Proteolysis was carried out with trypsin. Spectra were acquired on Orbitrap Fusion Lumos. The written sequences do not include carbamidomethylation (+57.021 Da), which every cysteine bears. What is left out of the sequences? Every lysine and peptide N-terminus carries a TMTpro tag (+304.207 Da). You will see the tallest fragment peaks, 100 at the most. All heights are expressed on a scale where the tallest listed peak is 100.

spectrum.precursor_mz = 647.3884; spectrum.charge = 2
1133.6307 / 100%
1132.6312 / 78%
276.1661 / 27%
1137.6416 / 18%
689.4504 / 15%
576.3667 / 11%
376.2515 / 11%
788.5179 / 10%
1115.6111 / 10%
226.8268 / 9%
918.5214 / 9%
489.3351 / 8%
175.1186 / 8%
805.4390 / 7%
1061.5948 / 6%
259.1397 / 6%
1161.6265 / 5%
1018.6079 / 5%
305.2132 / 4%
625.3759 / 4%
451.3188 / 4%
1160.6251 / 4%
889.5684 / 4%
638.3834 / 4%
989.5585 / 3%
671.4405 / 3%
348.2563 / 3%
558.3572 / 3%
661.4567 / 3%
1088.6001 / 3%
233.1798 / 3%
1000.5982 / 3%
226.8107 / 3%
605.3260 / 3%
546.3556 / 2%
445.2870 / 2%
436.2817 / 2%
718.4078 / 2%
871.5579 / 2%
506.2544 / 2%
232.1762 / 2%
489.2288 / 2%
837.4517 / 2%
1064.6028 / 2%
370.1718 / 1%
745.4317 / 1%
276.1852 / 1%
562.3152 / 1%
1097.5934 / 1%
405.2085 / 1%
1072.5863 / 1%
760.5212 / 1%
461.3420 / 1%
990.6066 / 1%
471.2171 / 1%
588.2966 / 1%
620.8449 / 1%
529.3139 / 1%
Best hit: AISIVTETR
Chance of being right: 0.99
Modifications: only the fixed ones
Chemical formula: C50[13C]7H101N13[15N]2O18
Theoretical neutral mass: 1292.7625 Da
Precursor mass error: -0.2 ppm
Intensity explained: 37%
Cleavages seen: 8 of 8
Neutral mass: 1292.762 Da
Peaks accounted for: 175.1186 = y1; 259.1397 = y2-NH3; 276.1661 = y2; 305.2132 = cleaved tag; 348.2563 = a1; 376.2515 = b1; 405.2085 = y3; 461.3420 = a2; 489.2288 = y4-NH3; 489.3351 = b2; 506.2544 = y4; 558.3572 = b3-H2O; 576.3667 = b3; 588.2966 = y5-NH3; 605.3260 = y5; 638.3834 = parent-H2O++; 661.4567 = a4; 671.4405 = b4-H2O; 689.4504 = b4; 718.4078 = y6; 760.5212 = a5; 788.5179 = b5; 805.4390 = y7; 871.5579 = b6-H2O; 889.5684 = b6; 918.5214 = y8; 1000.5982 = b7-H2O; 1018.6079 = b7